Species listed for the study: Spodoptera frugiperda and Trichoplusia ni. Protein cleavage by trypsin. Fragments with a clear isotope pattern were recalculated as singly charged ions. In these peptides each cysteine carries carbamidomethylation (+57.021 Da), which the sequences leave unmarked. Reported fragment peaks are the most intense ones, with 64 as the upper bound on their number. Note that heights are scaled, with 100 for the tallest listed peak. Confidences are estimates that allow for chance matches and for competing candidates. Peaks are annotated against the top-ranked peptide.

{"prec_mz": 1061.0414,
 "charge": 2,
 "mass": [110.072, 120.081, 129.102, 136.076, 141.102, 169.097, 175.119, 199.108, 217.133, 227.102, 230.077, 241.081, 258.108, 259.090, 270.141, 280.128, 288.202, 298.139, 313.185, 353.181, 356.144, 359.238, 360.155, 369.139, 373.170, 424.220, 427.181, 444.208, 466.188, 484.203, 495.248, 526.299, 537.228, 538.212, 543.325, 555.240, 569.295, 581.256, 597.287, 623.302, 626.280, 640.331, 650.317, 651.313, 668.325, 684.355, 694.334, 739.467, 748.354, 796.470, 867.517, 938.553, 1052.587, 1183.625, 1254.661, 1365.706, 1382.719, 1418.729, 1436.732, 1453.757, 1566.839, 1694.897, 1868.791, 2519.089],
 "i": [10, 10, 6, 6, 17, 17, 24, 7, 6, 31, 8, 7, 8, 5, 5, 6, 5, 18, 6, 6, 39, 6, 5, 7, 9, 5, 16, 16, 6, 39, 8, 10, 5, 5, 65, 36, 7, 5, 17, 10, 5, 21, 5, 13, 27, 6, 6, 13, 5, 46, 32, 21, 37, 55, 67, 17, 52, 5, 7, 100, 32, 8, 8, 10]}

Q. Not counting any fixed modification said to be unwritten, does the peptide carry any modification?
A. None to report.

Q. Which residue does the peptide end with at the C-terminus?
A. R, arginine.

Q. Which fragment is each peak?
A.
ion	m/z
y1 +R	175.119
y2 +L	288.202
y3 +A	359.238
y5 +PS	543.325
y8 +GPV	796.470
y11 +NAA	1052.587
y12 +M	1183.625
y13 +A	1254.661
y14 +Q	1382.719
y15 +A	1453.757
y16 +I	1566.839
y17 +Q	1694.897
b2 +AP	169.097
b3 +E	298.139
b4 +E	427.181
b5 +Q	555.240
b6 +I	668.325
y5-NH3	526.299
y15-NH3	1436.732
b3-H2O	280.128
b5-H2O	537.228
b5-NH3	538.212
b6-H2O	650.317
a2	141.102
a3	270.141
a6	640.331
PE-CO internal	199.108
PE internal	227.102
EE-H2O internal	241.081
EQ internal	258.108
EE internal	259.090
QIA internal	313.185
PEE internal	356.144
PEEQ internal	484.203
PEEQI internal	597.287

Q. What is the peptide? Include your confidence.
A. APEEQIAQAMNAAGPVPSALR [secure]

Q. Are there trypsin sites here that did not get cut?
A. Missed sites: 0.

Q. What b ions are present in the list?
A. b2, b3, b4, b5 and b6.